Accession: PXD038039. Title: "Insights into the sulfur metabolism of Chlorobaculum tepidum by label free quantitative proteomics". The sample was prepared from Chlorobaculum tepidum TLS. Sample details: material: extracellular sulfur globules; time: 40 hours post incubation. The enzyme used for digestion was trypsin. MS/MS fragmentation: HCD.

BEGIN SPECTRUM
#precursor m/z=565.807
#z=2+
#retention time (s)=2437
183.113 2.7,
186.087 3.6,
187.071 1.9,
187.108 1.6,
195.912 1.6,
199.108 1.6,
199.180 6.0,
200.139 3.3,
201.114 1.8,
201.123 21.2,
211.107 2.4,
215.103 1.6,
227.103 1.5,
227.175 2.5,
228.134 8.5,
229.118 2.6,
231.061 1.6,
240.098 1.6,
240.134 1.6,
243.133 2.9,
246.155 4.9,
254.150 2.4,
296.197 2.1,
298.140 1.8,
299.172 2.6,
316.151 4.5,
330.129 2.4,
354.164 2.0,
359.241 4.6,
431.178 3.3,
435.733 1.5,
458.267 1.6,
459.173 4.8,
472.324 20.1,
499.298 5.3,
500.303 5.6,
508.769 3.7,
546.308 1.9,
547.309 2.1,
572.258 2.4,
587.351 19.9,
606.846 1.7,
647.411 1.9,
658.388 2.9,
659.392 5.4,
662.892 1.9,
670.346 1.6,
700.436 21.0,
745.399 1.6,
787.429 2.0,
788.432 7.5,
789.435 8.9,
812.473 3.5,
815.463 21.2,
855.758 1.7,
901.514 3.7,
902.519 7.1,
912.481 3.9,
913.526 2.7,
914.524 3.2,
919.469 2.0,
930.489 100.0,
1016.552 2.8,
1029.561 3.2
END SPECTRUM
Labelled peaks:
y2 +AR	246.155
y3 +L	359.241
y4 +L	472.324
y5 +D	587.351
y6 +I	700.436
y7 +D	815.463
y8 +D	930.489
y9 +V	1029.561
b2 +TV	201.123
b3 +D	316.151
b4 +D	431.178
y8-H2O	912.481
b2-H2O	183.113
b3-H2O	298.140
internal VD-CO	187.108
internal LL-CO	199.180
internal VD	215.103
internal LL	227.175
internal DI	229.118
internal DD	231.061
internal VDD	330.129
internal DDID	459.173
Likeliest peptide: TVDDIDLLAR
Confidence in the match: 0.99
Theoretical neutral mass: 1129.5979 Da; Explained intensity: 67%; Cleavages seen: 8 of 9; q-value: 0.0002; Protein match: EntD/Gsp/HetI/Sfp family protein (CT2196, Q8KAG6); Protein positions: 122-131; Observed mass: 1129.599 Da